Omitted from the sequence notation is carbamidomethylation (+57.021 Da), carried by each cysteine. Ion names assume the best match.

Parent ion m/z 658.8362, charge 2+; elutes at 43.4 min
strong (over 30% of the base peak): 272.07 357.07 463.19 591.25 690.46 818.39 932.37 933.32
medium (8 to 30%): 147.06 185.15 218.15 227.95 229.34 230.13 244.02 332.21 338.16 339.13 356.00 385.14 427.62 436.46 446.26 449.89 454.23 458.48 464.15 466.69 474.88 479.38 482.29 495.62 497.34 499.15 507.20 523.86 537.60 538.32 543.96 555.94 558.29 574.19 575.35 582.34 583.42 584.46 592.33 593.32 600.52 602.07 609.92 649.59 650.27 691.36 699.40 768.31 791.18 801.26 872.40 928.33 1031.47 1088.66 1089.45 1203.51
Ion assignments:
147.06,y1 +K
218.15,y2 +A
332.21,y3 +N
463.19,y4 +M
591.25,y5 +Q
690.46,y6 +V
818.39,y7 +Q
932.37,y8 +N
466.69,y8²⁺
1031.47,y9 +V
1088.66,y10 +G
1203.51,y11 +D
385.14,b4
499.15,b5 +N
574.19,y5-NH3
482.29,b5-NH3
464.15,y4 M+1
592.33,y5 M+1
691.36,y6 M+1
933.32,y8 M+1
Candidate sequences:
#1 LDGVNQVQMNAK [99%]
Precursor error: +1.8 ppm
Explained intensity: 46%
Cleavages seen: 11 of 11
Species: Filifactor alocis
Neutral mass: 1315.658 Da
Order not shown by the fragments: none

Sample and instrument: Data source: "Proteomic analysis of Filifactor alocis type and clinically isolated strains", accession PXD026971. This sample is of Filifactor alocis origin. Sample conditions: material: cells; medium: fastidious anaerobe agar; time: 3 days; extract: tryptic digest (PreOmics iST). Proteolysis: trypsin. Measured on Orbitrap Fusion (HCD). Fragment tolerance: 0.5 m/z.